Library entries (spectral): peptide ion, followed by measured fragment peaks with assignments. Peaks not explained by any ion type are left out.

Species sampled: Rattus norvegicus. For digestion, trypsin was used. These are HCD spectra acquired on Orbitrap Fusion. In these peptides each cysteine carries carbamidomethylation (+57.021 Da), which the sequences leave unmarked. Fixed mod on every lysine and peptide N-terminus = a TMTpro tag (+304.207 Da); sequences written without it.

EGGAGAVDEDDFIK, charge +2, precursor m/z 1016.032
228.134 ... 8 "int(GAV)"
305.215 ... 42 "intact tag"
406.262 ... 13 "a1"
434.257 ... 47 "b1"
451.320 ... 100 "y1"
491.279 ... 7 "b2"
548.300 ... 16 "b3"
564.404 ... 23 "y2"
591.342 ... 8 "a4"
619.337 ... 32 "b4"
676.359 ... 20 "b5"
711.473 ... 28 "y3"
747.396 ... 31 "b6"
826.500 ... 14 "y4"
846.463 ... 15 "b7"
941.525 ... 9 "y5"
961.490 ... 24 "b8"
1007.025 ... 5 "precursor-H2O 2+"
1070.568 ... 9 "y6"
1090.531 ... 6 "b9"
1185.593 ... 7 "y7"
1205.559 ... 8 "b10"
1320.587 ... 27 "b11"
1412.729 ... 7 "y10"
1467.651 ... 16 "b12"
1597.800 ... 8 "y13"
Confidence in the match: 0.99

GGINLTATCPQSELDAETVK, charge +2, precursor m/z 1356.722
226.119 ... 10 "int(PQ)"
305.214 ... 27 "intact tag"
362.236 ... 18 "b1"
419.257 ... 32 "b2"
442.193 ... 9 "int(PQSE)"
451.320 ... 100 "y1"
504.346 ... 26 "a3"
532.341 ... 32 "b3"
550.388 ... 29 "y2"
555.277 ... 5 "int(PQSEL)"
618.389 ... 7 "a4"
646.384 ... 69 "b4"
651.435 ... 45 "y3"
670.304 ... 10 "int(PQSELD)"
731.473 ... 16 "a5"
759.468 ... 53 "b5"
762.467 ... 6 "y4-H2O"
780.478 ... 15 "y4"
833.504 ... 5 "y5-H2O"
842.504 ... 15 "b6-H2O"
851.515 ... 41 "y5"
860.515 ... 50 "b6"
903.560 ... 7 "a7"
913.542 ... 14 "b7-H2O"
931.551 ... 33 "b7"
966.541 ... 17 "y6"
1004.605 ... 5 "a8"
1014.589 ... 9 "b8-H2O"
1032.600 ... 33 "b8"
1079.626 ... 13 "y7"
1164.634 ... 7 "a9"
1174.620 ... 10 "b9-H2O"
1192.630 ... 18 "b9"
1295.701 ... 9 "y9"
1520.808 ... 20 "y11"
Confidence in the match: 0.99

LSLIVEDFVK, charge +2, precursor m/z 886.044
120.081 ... 14 "imm(F)"
201.123 ... 6 "int(SL)"
305.215 ... 63 "intact tag"
314.207 ... 7 "int(SLI)"
344.145 ... 6 "int(VED)"
390.304 ... 33 "a1"
418.299 ... 83 "b1"
451.320 ... 100 "y1"
477.335 ... 7 "a2"
487.319 ... 6 "b2-H2O"
505.331 ... 60 "b2"
550.388 ... 22 "y2"
590.419 ... 19 "a3"
600.404 ... 13 "b3-H2O"
618.414 ... 63 "b3"
697.457 ... 23 "y3"
703.503 ... 14 "a4"
731.498 ... 49 "b4"
812.483 ... 14 "y4"
830.567 ... 27 "b5"
941.527 ... 22 "y5"
959.609 ... 14 "b6"
1040.595 ... 10 "y6"
1074.635 ... 20 "b7"
1221.707 ... 9 "b8"
1222.706 ... 12 "b8 M+1"
Confidence in the match: 0.99

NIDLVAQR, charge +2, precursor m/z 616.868
158.092 ... 7 "y1-NH3"
175.119 ... 52 "y1"
200.103 ... 6 "int(AQ)"
286.151 ... 11 "y2-NH3"
303.177 ... 8 "y2"
305.214 ... 16 "intact tag"
357.188 ... 14 "y3-NH3"
374.215 ... 10 "y3"
419.257 ... 12 "b1"
473.283 ... 7 "y4"
504.347 ... 3 "a2"
532.341 ... 7 "b2"
569.341 ... 3 "y5-NH3"
586.367 ... 100 "y5"
647.368 ... 53 "b3"
684.366 ... 4 "y6-NH3"
701.393 ... 5 "y6"
760.453 ... 29 "b4"
814.480 ... 5 "y7"
859.522 ... 14 "b5"
930.559 ... 4 "b6"
Confidence in the match: 0.99

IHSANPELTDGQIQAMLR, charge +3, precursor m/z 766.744
175.119 ... 42 "y1"
199.108 ... 26 "int(PE-CO)"
212.103 ... 10 "int(NP)"
227.103 ... 57 "int(PE)"
278.182 ... 55 "b2 2+"
305.215 ... 55 "intact tag"
312.693 ... 50 "b3-H2O 2+"
321.698 ... 53 "b3 2+"
340.187 ... 15 "int(PEL)"
348.212 ... 26 "b4-H2O 2+"
357.217 ... 23 "b4 2+"
390.304 ... 34 "a1"
405.233 ... 13 "b5-H2O 2+"
414.238 ... 89 "b5 2+"
418.299 ... 100 "b1"
462.765 ... 29 "b6 2+"
490.280 ... 15 "y4"
518.773 ... 13 "b7-NH3 2+"
519.274 ... 14 "b7-NH3 2+ M+1"
527.286 ... 20 "b7 2+"
527.788 ... 22 "b7 2+ M+1"
555.357 ... 41 "b2"
618.339 ... 30 "y5"
642.389 ... 15 "b3"
713.427 ... 19 "b4"
731.422 ... 21 "y6"
827.469 ... 40 "b5"
916.504 ... 71 "y8"
1031.531 ... 35 "y9"
1132.577 ... 48 "y10"
1245.661 ... 25 "y11"
1471.757 ... 19 "y13"
Confidence in the match: 0.99